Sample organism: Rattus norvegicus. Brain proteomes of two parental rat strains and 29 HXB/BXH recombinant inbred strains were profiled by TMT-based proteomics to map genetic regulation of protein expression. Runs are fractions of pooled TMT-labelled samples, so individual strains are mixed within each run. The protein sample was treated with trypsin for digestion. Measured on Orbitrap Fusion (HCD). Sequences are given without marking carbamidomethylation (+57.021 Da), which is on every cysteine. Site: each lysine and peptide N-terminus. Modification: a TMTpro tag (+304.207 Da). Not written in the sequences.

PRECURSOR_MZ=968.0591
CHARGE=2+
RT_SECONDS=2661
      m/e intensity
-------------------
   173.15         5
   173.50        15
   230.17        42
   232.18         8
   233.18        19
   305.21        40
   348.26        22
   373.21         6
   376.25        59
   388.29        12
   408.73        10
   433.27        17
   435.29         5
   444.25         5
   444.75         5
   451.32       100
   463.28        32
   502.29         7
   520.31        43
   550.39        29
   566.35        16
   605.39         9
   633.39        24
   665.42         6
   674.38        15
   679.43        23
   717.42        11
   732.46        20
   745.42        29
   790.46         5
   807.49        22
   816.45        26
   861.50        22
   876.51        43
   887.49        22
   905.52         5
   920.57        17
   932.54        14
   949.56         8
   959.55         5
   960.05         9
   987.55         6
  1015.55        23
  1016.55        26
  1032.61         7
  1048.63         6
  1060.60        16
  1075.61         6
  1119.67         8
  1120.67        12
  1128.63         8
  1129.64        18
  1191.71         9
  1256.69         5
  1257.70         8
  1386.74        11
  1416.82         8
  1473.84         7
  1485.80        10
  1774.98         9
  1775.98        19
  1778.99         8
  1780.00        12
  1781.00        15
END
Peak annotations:
y(1) +K: 451.32
y(2) +V: 550.39
y(3) +E: 679.43
y(4) +Q: 807.49
y(5) +I: 920.57
y(6) +Q: 1048.63
y(7) +A: 1119.67
b(1) +A: 376.25
b(2) +S: 463.28
b(3) +G: 520.31
b(5) +PG: 674.38
b(6) +A: 745.42
b(7) +A: 816.45
b(8) +A: 887.49
b(9) +Q: 1015.55
b(10) +I: 1128.63
b(11) +Q: 1256.69
y(4)-17: 790.46
b(3)-18: 502.29
a(1): 348.26
a(2): 435.29
a(6): 717.42
precursor-17^2: 959.55
cleaved tag: 305.21
precursor-17^2 M+1: 960.05
b(9) M+1: 1016.55
Match: ASGPGAAAQIQEVK
Estimated confidence: very high, 99%
Mods: only the fixed ones | Formula: C72[13C]14H145N19[15N]4O26 | Calculated monoisotopic mass: 1934.1082 Da | Bonds covered: 12 of 13 | Observed mass: 1934.104 Da | Order not shown by the fragments: P4-G5